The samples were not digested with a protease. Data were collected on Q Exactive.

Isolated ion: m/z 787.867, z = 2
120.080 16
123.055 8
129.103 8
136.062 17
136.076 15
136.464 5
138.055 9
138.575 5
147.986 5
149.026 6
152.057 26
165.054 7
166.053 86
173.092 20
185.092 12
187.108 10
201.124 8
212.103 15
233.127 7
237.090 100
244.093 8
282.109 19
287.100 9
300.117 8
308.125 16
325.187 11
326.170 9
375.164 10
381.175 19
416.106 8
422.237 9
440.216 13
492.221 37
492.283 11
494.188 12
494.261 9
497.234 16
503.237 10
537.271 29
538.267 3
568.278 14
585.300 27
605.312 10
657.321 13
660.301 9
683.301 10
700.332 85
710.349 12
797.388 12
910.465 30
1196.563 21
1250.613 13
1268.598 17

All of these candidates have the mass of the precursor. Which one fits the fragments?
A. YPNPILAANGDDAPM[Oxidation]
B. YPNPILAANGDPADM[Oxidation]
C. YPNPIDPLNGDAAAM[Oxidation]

C, i.e. YPNPIDPLNGDAAAM[Oxidation]. The b and y ion matches total 3 for A, 3 for B and 10 for C.

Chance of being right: 0.99
Labelled peaks:
mz,ion
136.076,imm Y
166.053,y1+
173.092,y2-CH4SO+
212.103,internal-PN
233.127,a2+
237.090,y2+
244.093,internal-GDA
287.100,internal-NGD
308.125,y3+
325.187,internal-NPI
326.170,internal-PID
375.164,b3+
422.237,internal-PNPI
440.216,internal-NPID
494.188,y5+
497.234,internal-PLNGD
568.278,b5-NH3+
585.300,b5+
683.301,b6-NH3+
700.332,b6+
797.388,b7+
910.465,b8+
1196.563,b11+